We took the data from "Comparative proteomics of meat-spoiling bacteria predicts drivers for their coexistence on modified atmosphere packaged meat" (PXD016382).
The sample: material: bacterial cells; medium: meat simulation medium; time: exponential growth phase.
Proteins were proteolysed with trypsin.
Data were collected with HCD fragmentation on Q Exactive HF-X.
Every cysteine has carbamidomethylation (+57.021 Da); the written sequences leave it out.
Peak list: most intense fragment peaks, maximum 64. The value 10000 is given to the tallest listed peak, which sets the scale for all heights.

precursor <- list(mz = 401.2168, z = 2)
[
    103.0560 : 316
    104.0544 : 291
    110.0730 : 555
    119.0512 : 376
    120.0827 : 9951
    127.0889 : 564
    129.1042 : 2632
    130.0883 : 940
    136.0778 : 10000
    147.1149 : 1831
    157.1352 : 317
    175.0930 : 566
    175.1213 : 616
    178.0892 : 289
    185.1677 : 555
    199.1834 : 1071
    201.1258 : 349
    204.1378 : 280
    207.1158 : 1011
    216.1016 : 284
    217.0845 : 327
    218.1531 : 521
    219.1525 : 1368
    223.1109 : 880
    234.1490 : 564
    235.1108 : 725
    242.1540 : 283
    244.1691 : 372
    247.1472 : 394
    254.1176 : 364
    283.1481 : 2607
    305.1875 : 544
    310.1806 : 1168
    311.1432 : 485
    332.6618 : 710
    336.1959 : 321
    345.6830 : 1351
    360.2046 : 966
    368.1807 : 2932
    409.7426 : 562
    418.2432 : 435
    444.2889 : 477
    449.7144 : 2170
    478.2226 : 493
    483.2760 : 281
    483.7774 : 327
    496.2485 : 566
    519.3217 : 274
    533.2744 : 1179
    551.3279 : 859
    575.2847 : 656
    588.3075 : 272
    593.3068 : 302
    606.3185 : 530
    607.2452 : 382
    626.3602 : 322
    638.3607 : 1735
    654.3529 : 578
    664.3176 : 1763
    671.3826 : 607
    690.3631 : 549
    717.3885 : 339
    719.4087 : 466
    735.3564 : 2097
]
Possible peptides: {"YSGAIYK": "45%", "another sequence or form": "55%"}
Peak assignments:
147.1149,y1
310.1806,y2
551.3279,y5
638.3607,y6
130.0883,y1-NH3
223.1109,a2
136.0778,immonium Y